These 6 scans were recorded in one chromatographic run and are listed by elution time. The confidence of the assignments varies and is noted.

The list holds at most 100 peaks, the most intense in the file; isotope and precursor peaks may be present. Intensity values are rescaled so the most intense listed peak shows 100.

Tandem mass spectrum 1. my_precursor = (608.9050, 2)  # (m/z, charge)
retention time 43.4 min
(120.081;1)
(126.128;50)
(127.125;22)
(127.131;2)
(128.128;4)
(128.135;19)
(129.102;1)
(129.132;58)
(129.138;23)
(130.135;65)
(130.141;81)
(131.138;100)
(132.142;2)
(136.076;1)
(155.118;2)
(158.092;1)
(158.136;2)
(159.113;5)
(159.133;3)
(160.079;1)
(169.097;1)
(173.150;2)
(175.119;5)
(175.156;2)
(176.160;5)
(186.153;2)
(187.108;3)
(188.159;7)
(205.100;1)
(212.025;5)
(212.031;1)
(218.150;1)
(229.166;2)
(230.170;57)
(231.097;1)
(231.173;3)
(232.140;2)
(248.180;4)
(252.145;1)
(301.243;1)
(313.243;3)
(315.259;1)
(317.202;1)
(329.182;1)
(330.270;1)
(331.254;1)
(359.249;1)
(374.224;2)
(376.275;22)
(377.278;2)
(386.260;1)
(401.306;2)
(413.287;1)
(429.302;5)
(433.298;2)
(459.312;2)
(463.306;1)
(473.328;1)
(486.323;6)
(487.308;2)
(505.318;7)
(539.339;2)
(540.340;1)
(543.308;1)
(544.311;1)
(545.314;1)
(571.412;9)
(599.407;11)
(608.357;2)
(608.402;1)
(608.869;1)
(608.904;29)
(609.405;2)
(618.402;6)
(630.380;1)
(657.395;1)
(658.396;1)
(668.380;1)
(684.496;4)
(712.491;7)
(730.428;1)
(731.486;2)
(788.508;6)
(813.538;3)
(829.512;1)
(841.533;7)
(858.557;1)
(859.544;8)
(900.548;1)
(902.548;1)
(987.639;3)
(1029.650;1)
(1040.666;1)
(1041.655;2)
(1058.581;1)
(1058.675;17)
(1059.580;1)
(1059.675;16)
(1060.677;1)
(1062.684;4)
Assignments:
* 126.128 = tag reporter
* 127.125 = tag reporter
* 127.131 = tag reporter
* 128.128 = tag reporter
* 128.135 = tag reporter
* 129.132 = tag reporter
* 129.138 = tag reporter
* 130.135 = tag reporter
* 130.141 = tag reporter
* 131.138 = tag reporter
* 132.142 = tag reporter 13C
* 230.170 = cleaved tag
* 231.173 = cleaved tag 13C
* 330.270 = a1+
* 359.249 = y1-NH3+
* 376.275 = y1+
* 377.278 = y1+ 13C
* 401.306 = a2+
* 429.302 = b2+
* 486.323 = b3+
* 487.308 = y2-H2O+
* 505.318 = y2+
* 571.412 = a4+
* 599.407 = b4+
* 608.904 = prec++
* 609.405 = prec++ 13C
* 618.402 = y3+
* 684.496 = a5+
* 712.491 = b5+
* 731.486 = y4+
* 788.508 = y5+
* 813.538 = a6+
* 841.533 = b6+
* 859.544 = y6+
Best hit: (+229.16)-KAGLLEK(+229.16), favoured, 65%; else K(+229.16)AGLLEK(+229.16), outside chance, 25%
Protein: Arginase-1 (Arg1, Q61176)

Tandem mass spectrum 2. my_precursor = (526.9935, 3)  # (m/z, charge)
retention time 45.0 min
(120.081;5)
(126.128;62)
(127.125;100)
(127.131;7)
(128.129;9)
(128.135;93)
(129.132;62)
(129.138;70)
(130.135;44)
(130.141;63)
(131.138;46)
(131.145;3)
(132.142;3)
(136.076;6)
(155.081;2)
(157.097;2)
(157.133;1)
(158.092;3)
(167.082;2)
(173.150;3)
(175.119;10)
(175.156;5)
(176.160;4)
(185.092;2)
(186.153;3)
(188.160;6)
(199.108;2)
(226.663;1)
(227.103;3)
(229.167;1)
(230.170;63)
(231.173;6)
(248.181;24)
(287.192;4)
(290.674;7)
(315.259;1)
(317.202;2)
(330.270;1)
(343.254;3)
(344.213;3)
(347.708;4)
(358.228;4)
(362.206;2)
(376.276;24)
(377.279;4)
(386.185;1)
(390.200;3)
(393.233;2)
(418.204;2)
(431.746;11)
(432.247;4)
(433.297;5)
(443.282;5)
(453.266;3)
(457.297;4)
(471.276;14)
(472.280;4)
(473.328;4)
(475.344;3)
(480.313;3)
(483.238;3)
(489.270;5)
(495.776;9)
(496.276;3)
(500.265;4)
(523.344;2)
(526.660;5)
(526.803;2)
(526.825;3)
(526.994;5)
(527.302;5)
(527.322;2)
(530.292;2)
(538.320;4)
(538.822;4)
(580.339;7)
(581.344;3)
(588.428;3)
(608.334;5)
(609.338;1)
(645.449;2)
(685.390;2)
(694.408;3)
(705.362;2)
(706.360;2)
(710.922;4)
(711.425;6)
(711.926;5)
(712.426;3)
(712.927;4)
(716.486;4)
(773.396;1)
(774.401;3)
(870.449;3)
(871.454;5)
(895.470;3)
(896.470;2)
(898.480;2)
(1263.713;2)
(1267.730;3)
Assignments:
* 126.128 = tag reporter
* 127.125 = tag reporter
* 127.131 = tag reporter
* 128.129 = tag reporter
* 128.135 = tag reporter
* 129.132 = tag reporter
* 129.138 = tag reporter
* 130.135 = tag reporter
* 130.141 = tag reporter
* 131.138 = tag reporter
* 131.145 = tag reporter
* 132.142 = tag reporter 13C
* 230.170 = cleaved tag
* 231.173 = cleaved tag 13C
* 362.206 = a1+
* 376.276 = y1+
* 377.279 = y1+ 13C
* 390.200 = b1+
* 431.746 = b3++
* 432.247 = b3++ 13C
* 475.344 = y2+
* 495.776 = b5++
* 496.276 = b5++ 13C
* 526.660 = prec+++
* 526.994 = prec+++ 13C
* 588.428 = y3+
* 645.449 = y4+
* 716.486 = y5+
Best hit: (+229.16)-C(+57.02)K(+229.16)DAGLVK(+229.16) at M+1, secure, 99%
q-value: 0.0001

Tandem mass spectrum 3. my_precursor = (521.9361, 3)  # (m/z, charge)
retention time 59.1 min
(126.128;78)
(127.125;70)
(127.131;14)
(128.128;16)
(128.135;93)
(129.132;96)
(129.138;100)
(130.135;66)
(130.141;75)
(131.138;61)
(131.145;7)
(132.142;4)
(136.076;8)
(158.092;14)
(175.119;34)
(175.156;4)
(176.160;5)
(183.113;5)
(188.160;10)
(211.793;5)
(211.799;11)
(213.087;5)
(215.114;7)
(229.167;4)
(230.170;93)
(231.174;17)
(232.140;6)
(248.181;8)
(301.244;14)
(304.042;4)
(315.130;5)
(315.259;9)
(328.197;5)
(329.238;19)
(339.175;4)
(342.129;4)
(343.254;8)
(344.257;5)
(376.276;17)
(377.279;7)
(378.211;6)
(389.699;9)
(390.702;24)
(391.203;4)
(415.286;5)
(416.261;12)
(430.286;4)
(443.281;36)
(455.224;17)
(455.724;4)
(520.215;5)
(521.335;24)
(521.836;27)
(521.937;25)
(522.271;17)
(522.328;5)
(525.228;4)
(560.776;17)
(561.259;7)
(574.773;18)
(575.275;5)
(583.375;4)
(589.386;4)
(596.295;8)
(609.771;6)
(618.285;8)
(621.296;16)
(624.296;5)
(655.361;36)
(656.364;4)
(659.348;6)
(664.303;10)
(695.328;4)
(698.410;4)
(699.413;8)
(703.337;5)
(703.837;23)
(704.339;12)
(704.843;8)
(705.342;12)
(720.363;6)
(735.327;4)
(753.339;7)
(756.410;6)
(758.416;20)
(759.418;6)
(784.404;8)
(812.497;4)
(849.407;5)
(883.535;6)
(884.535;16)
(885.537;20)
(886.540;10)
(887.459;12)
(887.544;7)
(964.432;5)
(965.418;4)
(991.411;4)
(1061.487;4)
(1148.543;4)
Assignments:
* 126.128 = tag reporter
* 127.125 = tag reporter
* 127.131 = tag reporter
* 128.128 = tag reporter
* 128.135 = tag reporter
* 129.132 = tag reporter
* 129.138 = tag reporter
* 130.135 = tag reporter
* 130.141 = tag reporter
* 131.138 = tag reporter
* 131.145 = tag reporter
* 132.142 = tag reporter 13C
* 158.092 = y1-NH3+
* 175.119 = y1+
* 215.114 = y2-NH3+
* 230.170 = cleaved tag
* 231.174 = cleaved tag 13C
* 232.140 = y2+
* 301.244 = a1+
* 315.130 = int GGEA
* 328.197 = y3-NH3+
* 329.238 = b1+
* 415.286 = a2+
* 416.261 = y4+
* 443.281 = b2+
* 455.224 = y9++
* 455.724 = y9++ 13C
* 521.937 = prec+++
* 522.271 = prec+++ 13C
* 561.259 = y11++
* 609.771 = y12-NH3++
* 618.285 = y12++
* 655.361 = b4+
* 656.364 = b4+ 13C
* 659.348 = y7+
* 758.416 = y8+
* 759.418 = y8+ 13C
* 1148.543 = b9+
Best hit: (+229.16)-VNPDEVGGEALGR with a sodium ion in place of a proton (+21.982 Da) (unlocalised), probable, 90%

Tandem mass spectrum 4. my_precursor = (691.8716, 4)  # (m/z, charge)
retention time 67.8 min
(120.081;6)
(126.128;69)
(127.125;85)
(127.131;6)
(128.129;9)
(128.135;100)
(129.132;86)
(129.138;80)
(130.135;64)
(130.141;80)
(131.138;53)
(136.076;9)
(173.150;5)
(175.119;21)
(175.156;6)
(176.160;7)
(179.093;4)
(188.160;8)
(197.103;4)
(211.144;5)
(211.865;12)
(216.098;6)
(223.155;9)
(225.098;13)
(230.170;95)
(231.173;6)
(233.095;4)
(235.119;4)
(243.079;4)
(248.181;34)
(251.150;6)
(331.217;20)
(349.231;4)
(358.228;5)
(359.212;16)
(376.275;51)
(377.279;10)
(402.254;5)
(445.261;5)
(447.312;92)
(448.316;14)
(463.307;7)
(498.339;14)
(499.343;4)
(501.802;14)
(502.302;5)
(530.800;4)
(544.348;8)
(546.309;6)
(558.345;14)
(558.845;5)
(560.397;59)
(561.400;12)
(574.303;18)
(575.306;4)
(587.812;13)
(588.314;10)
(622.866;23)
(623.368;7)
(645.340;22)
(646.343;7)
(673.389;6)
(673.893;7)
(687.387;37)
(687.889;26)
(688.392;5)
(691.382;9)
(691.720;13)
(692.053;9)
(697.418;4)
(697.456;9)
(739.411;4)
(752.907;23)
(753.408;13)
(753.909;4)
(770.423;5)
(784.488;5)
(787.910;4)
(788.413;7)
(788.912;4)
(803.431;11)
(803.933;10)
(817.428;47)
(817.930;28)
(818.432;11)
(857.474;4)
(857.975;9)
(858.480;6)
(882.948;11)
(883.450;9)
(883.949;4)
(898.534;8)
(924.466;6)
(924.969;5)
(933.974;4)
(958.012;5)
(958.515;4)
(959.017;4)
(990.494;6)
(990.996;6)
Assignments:
* 126.128 = tag reporter
* 127.125 = tag reporter
* 127.131 = tag reporter
* 128.129 = tag reporter
* 128.135 = tag reporter
* 129.132 = tag reporter
* 129.138 = tag reporter
* 130.135 = tag reporter
* 130.141 = tag reporter
* 131.138 = tag reporter
* 197.103 = int SH-CO
* 216.098 = int TN
* 223.155 = int HL-CO
* 225.098 = int SH
* 230.170 = cleaved tag
* 231.173 = cleaved tag 13C
* 233.095 = int MT
* 251.150 = int HL
* 331.217 = b1+
* 349.231 = y4++
* 376.275 = y1+
* 377.279 = y1+ 13C
* 402.254 = b2+
* 447.312 = y2+
* 448.316 = y2+ 13C
* 501.802 = b5++
* 502.302 = b5++ 13C
* 558.345 = b6++
* 558.845 = b6++ 13C
* 560.397 = y3+
* 561.400 = y3+ 13C
* 622.866 = b7++
* 623.368 = b7++ 13C
* 645.340 = b4+
* 646.343 = b4+ 13C
* 687.387 = b8++
* 687.889 = b8++ 13C
* 688.392 = b8++ 13C2
* 697.456 = y4+
* 752.907 = b9++
* 753.408 = b9++ 13C
* 753.909 = b9++ 13C2
* 784.488 = y5+
* 817.428 = b10++
* 817.930 = b10++ 13C
* 818.432 = b10++ 13C2
* 882.948 = b11++
* 883.450 = b11++ 13C
* 883.949 = b11++ 13C2
* 898.534 = y6+
* 924.466 = b12-H2O++
* 924.969 = b12-H2O++ 13C
* 990.494 = b13++
* 990.996 = b13++ 13C
Best hit: (+229.16)-TAQDK(+229.16)IEEMEMTNSHLAK(+229.16) at M+1, secure, 99%
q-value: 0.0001
Protein: Leucine-rich repeat flightless-interacting protein 2 (Lrrfip2, Q91WK0)

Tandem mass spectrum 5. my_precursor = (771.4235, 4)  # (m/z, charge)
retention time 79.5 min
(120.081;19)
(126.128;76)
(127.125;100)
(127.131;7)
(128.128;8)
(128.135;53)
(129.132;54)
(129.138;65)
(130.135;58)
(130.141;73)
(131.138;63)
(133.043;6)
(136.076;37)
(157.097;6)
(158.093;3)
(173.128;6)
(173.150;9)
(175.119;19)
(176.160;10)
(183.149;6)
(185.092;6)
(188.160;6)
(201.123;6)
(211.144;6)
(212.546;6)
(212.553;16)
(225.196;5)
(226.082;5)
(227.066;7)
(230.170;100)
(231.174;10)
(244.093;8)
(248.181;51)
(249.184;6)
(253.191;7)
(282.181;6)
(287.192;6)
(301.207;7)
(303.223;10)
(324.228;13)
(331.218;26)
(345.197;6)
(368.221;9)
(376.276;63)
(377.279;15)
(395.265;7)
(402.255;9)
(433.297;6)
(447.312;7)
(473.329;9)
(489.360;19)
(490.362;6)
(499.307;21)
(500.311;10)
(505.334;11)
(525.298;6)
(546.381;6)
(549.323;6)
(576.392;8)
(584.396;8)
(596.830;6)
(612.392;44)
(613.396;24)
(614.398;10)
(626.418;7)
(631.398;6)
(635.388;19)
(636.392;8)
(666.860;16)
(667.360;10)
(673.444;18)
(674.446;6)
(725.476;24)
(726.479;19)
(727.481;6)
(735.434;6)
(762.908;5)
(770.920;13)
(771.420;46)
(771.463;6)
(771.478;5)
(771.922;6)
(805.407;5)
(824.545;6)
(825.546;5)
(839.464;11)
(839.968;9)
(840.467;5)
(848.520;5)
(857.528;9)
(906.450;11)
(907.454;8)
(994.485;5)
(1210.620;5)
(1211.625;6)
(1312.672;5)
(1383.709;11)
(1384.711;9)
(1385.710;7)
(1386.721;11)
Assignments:
* 126.128 = tag reporter
* 127.125 = tag reporter
* 127.131 = tag reporter
* 128.128 = tag reporter
* 128.135 = tag reporter
* 129.132 = tag reporter
* 129.138 = tag reporter
* 130.135 = tag reporter
* 130.141 = tag reporter
* 131.138 = tag reporter
* 133.043 = immonium C(cam)
* 230.170 = cleaved tag
* 231.174 = cleaved tag 13C
* 301.207 = b1+
* 368.221 = b5++
* 376.276 = y1+
* 377.279 = y1+ 13C
* 489.360 = y2+
* 490.362 = y2+ 13C
* 525.298 = b3+
* 576.392 = y3+
* 596.830 = b9++
* 666.860 = b11-H2O++
* 667.360 = b11-H2O++ 13C
* 673.444 = y4+
* 674.446 = y4+ 13C
* 735.434 = b5+
* 848.520 = b6+
* 857.528 = y6+
Best hit: (+229.16)-AHSPILNTEGTVIGTVTSGC(+57.02)PSPSLK(+229.16) at M+1, probable, 90%
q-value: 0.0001
Protein: Aminomethyltransferase, mitochondrial (Amt, Q8CFA2)

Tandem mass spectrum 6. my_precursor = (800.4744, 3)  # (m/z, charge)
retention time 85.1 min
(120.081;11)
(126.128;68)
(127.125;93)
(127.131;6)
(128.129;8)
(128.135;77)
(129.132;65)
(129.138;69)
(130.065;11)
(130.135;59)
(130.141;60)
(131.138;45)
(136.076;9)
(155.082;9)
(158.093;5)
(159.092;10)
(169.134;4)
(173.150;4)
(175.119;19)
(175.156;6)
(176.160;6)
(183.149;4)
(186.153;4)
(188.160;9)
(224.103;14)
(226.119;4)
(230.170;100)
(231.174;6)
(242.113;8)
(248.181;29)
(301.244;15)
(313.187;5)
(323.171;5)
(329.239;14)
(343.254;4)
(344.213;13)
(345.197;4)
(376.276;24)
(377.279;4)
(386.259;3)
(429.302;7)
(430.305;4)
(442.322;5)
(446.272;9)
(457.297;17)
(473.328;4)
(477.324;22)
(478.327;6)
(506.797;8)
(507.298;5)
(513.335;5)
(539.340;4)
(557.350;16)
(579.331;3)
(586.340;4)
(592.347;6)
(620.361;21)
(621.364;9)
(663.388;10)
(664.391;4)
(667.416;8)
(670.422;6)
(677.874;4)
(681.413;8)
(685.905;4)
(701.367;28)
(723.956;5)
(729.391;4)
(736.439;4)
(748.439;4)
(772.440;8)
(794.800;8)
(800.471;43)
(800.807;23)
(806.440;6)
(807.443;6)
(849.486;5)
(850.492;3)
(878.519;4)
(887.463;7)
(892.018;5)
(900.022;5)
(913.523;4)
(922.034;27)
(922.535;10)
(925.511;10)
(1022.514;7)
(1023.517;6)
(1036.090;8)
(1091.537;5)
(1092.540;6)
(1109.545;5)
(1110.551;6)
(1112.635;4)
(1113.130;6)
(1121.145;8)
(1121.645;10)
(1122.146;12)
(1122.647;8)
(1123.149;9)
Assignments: no ion series assigned
Best hit: unassigned

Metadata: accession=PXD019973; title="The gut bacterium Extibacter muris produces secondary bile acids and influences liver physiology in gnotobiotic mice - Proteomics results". Species sampled: Mus musculus. Mice were colonized from birth with the minimal microbiota Oligo-MM with or without Extibacter muris and fed a low-fat or high-fat diet for eight weeks. Liver proteomes were measured by TMT-labelled untargeted proteomics to assess the effect of E. muris colonization. Digestion: trypsin. What were the spectra measured on? Q Exactive HF.